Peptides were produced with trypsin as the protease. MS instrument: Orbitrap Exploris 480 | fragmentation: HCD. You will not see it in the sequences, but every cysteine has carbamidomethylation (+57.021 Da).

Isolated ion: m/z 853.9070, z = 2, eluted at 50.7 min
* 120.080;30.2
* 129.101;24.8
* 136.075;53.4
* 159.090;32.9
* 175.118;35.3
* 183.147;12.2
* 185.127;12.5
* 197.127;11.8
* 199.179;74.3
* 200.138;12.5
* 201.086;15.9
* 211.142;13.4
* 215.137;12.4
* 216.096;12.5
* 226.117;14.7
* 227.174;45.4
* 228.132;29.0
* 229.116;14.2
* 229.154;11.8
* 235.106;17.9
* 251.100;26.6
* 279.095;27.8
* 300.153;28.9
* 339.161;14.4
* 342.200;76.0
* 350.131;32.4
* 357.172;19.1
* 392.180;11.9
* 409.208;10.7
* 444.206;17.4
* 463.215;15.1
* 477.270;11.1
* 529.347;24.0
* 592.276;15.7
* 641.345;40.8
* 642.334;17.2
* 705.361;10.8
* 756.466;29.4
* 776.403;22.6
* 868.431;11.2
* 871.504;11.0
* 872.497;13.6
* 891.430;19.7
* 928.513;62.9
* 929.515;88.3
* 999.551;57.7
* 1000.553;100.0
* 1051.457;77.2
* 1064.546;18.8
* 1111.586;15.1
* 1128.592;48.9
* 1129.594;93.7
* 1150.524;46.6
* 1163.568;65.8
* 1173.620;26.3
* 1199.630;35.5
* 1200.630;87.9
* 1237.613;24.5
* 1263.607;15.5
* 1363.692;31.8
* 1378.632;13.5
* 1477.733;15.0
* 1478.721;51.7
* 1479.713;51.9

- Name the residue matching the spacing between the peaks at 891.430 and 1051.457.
  Subtraction gives 160.027, which matches the residue mass of cysteine (C) with carbamidomethylation (160.031).

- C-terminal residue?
  R, that is, arginine.

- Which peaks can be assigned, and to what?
  * 175.12 = y1 +R
* 592.28 = y5
* 705.36 = y6 +I
* 776.40 = y7 +A
* 891.43 = y8 +D
* 1051.46 = y9 +C
* 1150.52 = y10 +V
* 1263.61 = y11 +L
* 1378.63 = y12 +D
* 228.13 = b2 +LN
* 444.21 = b4 +TD
* 200.14 = a2

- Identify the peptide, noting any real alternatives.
  #1 LNTDLVCDAINTAMR (probable)

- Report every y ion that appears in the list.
  y1, y5, y6, y7, y8, y9, y10, y11 and y12.

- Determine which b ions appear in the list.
  b2 and b4.

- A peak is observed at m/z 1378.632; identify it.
  m/z 1378.632 corresponds to y12, i.e. the last 12 residues (DLVCDAINTAMR), charge 1+.